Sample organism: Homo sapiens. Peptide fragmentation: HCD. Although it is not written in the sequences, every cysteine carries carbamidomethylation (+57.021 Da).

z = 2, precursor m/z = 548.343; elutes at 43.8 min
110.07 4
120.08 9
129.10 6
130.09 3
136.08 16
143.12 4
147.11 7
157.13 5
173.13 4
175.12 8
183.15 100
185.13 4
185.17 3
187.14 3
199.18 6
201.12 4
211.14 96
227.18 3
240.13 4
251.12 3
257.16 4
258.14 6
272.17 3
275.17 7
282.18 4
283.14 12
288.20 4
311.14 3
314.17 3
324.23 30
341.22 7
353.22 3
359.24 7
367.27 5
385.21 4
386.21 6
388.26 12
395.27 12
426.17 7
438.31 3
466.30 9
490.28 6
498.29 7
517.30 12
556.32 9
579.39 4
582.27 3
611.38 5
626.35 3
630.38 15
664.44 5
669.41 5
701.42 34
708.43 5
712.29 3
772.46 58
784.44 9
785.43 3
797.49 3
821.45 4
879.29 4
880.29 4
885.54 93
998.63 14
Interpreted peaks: 129.10 -> y1-H2O; 130.09 -> y1-NH3; 147.11 -> y1; 157.13 -> int LA-CO; 183.15 -> a2; 185.13 -> int LA; 199.18 -> int LL-CO; 211.14 -> b2; 227.18 -> int LL; 257.16 -> y2-H2O; 258.14 -> y2-NH3; 275.17 -> y2; 314.17 -> int AIE; 324.23 -> b3; 367.27 -> a4; 385.21 -> int AAIE; 388.26 -> y3; 395.27 -> b4; 438.31 -> a5; 466.30 -> b5; 517.30 -> y4; 579.39 -> b6; 630.38 -> y5; 701.42 -> y6; 708.43 -> b7; 772.46 -> y7; 885.54 -> y8; 998.63 -> y9
Possible identities:
1) PLLAAIEIQK: very high, 99%
Mods: none
Explained intensity: 75%
Species: Homo sapiens
Observed mass: 1094.671 Da
Order not fixed by the main ion series: none